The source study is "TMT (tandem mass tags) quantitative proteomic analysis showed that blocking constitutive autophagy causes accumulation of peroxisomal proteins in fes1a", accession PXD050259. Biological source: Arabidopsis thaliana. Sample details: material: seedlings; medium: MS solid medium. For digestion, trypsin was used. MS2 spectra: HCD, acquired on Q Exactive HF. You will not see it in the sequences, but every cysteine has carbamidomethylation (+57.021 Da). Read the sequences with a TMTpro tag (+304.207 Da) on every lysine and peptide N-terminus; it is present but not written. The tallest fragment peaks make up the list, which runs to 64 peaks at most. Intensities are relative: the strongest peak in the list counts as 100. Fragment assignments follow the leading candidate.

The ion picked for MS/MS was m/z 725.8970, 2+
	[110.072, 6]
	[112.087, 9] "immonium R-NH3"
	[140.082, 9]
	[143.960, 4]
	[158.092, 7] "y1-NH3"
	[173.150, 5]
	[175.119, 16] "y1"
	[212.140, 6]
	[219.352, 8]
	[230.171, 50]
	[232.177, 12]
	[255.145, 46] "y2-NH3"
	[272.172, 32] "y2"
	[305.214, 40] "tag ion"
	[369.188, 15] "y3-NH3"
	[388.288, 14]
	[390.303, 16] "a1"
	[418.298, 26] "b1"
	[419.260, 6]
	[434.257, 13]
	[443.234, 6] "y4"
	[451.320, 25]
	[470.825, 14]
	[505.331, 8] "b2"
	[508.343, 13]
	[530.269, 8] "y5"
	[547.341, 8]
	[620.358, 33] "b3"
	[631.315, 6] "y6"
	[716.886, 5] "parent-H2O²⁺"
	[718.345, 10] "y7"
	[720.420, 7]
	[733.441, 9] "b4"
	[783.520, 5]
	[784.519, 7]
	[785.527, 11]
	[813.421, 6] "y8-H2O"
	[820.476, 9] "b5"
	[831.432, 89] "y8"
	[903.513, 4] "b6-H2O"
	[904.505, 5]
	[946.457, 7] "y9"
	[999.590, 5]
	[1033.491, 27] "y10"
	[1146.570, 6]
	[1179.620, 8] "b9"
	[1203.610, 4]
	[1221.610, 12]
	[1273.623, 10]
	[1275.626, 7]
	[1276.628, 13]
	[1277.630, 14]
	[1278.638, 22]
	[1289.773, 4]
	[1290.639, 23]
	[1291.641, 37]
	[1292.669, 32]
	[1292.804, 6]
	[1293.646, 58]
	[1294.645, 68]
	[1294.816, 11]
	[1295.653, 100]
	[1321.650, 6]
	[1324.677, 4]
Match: LSDLSTSGNPR
Confidence: 99%
Mods: only the fixed ones
Molecular formula: C54[13C]7H104N16[15N]2O22
Neutral mass: 1449.779 Da